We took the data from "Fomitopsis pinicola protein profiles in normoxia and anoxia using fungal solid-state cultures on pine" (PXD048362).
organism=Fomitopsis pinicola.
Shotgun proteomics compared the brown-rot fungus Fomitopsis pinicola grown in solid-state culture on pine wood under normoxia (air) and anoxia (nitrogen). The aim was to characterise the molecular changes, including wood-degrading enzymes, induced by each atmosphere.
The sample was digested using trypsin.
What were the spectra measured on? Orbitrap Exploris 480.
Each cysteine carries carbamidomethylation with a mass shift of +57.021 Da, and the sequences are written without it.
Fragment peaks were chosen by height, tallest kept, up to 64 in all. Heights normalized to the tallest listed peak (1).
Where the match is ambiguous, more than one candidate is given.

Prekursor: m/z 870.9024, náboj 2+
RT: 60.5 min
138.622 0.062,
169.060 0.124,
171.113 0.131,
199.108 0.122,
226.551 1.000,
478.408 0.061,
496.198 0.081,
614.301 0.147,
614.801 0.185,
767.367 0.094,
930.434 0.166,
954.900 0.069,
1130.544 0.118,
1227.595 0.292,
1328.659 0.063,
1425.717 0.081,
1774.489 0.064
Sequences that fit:
* EGEPTPSIYADEAFSK - probable
Modified residues: none | Formula: C77H113N17O29 | Precursor mass error: +0.7 ppm | Neutral mass: 1739.790 Da
What each peak is:
138.622 0.062 none,
169.060 0.124 b2-H2O+,
171.113 0.131 none,
199.108 0.122 none,
226.551 1.000 none,
478.408 0.061 none,
496.198 0.081 b5-H2O+,
614.301 0.147 y11++,
614.801 0.185 y11++ M+1,
767.367 0.094 y7+,
930.434 0.166 y8+,
954.900 0.069 none,
1130.544 0.118 y10+,
1227.595 0.292 y11+,
1328.659 0.063 y12+,
1425.717 0.081 y13+,
1774.489 0.064 none